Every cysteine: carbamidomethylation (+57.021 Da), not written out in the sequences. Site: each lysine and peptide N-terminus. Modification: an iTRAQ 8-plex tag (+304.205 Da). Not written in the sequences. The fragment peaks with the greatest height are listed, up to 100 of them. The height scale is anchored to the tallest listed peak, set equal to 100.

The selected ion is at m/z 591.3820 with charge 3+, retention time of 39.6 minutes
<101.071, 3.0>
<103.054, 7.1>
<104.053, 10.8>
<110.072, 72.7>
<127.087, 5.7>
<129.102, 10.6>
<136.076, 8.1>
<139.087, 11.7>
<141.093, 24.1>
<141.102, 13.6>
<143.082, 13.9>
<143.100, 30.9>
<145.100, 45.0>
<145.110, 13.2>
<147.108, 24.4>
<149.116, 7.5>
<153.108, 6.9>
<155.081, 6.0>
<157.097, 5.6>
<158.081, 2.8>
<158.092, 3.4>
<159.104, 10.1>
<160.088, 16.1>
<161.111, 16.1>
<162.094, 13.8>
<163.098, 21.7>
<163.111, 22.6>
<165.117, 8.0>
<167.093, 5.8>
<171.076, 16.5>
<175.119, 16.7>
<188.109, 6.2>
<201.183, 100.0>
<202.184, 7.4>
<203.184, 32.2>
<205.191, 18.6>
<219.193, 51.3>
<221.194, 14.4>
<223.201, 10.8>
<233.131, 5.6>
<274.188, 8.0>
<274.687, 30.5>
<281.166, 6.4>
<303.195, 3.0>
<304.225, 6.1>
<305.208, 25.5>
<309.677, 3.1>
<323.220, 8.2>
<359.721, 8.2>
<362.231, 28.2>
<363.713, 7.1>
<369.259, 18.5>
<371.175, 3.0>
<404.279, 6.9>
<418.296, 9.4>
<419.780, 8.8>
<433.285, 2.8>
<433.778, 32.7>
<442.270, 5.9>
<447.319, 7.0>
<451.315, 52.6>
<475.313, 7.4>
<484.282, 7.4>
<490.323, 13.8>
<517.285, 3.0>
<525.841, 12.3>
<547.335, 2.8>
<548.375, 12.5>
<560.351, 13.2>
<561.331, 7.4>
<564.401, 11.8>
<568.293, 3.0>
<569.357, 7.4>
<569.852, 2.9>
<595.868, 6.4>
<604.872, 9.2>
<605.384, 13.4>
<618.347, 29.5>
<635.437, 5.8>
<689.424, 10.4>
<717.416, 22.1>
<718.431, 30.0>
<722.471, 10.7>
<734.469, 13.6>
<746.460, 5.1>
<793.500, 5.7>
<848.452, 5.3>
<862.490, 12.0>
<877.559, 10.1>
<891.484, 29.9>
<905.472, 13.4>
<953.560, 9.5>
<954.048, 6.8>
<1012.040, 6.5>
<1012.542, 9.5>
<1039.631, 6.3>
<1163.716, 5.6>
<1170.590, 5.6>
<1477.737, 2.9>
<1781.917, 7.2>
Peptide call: KELASALK
How sure: fairly confident, 90%
Mods: only the fixed ones | Precursor error: -5.3 ppm | Share of listed intensity explained: 15% | Bonds covered: 7 of 7 | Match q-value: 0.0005 | Order taken from the database: none
Assignments: 274.19 [y2-NH3²⁺] | 369.26 [b1²⁺] | 433.78 [b2²⁺] | 451.32 [y1] | 490.32 [b3²⁺] | 525.84 [b4²⁺] | 560.35 [b5-H2O²⁺] | 564.40 [y2] | 569.36 [b5²⁺] | 595.87 [b6-H2O²⁺] | 604.87 [b6²⁺] | 635.44 [y3] | 722.47 [y4] | 793.50 [y5]

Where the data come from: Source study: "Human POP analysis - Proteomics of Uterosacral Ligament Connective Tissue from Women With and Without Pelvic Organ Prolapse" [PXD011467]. Biological source: Homo sapiens. Sample conditions: material: uterosacral ligament connective tissue. Proteins were cut into peptides with trypsin. The instrument was Q Exactive.